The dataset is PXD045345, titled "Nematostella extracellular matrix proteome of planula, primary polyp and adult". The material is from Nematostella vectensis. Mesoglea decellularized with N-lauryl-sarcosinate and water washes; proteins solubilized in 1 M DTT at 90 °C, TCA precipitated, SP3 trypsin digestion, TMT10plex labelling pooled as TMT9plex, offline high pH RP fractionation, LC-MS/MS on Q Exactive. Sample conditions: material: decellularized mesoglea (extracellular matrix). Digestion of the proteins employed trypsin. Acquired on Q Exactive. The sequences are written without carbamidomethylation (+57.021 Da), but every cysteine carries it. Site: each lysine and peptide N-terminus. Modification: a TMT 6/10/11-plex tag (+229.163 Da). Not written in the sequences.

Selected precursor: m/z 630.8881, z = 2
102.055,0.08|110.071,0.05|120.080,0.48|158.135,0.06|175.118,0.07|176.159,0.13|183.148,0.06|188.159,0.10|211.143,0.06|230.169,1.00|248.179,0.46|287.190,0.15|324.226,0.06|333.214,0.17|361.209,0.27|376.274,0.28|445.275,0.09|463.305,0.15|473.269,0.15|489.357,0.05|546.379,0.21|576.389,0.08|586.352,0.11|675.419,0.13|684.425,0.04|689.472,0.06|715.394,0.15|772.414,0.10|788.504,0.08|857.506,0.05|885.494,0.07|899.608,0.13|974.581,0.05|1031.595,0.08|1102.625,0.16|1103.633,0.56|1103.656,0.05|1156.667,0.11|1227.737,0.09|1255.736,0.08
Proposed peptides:
#1 GWLEGLK: 99%
Theoretical neutral mass: 1259.7644 Da | Mass error: -2.1 ppm | Bond coverage: 6 of 6 | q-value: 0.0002 | Taxon: Nematostella vectensis | Precursor neutral mass: 1259.762 Da
Matched peaks:
- y1, 376.274
- y2, 489.357
- y3, 546.379
- y4, 675.419
- y5, 788.504
- y6, 974.581
- b1, 287.190
- b2, 473.269
- b3, 586.352
- b4, 715.394
- b5, 772.414
- b6, 885.494
- a2, 445.275
- a6, 857.506
- imm. E, 102.055
- intact tag, 230.169